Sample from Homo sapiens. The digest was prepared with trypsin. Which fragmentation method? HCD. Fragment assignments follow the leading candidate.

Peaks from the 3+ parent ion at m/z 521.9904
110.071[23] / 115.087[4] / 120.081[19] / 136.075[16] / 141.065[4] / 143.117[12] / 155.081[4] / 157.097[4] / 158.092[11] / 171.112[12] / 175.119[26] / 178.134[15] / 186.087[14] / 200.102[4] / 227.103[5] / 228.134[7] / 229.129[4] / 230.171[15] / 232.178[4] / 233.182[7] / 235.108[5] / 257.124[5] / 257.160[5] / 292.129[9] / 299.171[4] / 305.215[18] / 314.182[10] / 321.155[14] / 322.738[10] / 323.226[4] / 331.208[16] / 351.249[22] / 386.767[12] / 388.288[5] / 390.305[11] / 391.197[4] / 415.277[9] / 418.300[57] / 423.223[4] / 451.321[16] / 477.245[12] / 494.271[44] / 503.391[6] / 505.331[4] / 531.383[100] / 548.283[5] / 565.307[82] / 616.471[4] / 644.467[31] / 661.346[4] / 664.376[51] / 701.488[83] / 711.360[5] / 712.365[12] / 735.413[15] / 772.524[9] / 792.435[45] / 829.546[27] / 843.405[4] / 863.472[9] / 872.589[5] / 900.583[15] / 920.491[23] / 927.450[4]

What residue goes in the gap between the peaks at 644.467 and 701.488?
Here the gap is 57.021, a match for glycine (G) with its residue mass of 57.021.

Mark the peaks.
531.383 b2, 701.488 b4, 565.307 y5, 418.300 b1, 664.376 y6, 792.435 y8, 494.271 y4, 644.467 b3, 829.546 b6, 175.119 y1, 920.491 y10, 305.215 whole tag, 136.075 Y immonium, 331.208 y3, 900.583 b7, 735.413 y7, 186.087 internal-GAG, 477.245 y4-NH3, 171.112 internal-LG, 143.117 internal-LG-CO, 158.092 y1-NH3, 390.305 a1, 314.182 y3-NH3, 863.472 y9, 292.129 internal-AYG, 772.524 b5, 228.134 internal-GAV, 503.391 a2, 872.589 a7, 257.160 y2-NH3, 548.283 y5-NH3, 257.124 internal-GAGA, 235.108 internal-AY, 200.102 internal-AGA, 299.171 internal-LGAG, 616.471 a3, 391.197 internal-VAYG, 157.097 internal-GV

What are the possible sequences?
(tmtpro)-LLLGAGAVAYGVR
How sure: 0.99
Not ruled out: n/a

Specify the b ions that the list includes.
b1, b2, b3, b4, b5, b6 and b7.

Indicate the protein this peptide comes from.
Prohibitin-2 (PHB2, Q99623), residues 25 to 37.

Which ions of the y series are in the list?
y1, y3, y4, y5, y6, y7, y8, y9 and y10.

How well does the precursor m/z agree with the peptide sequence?
The calculated m/z is 521.9896, so the error is +1.6 ppm.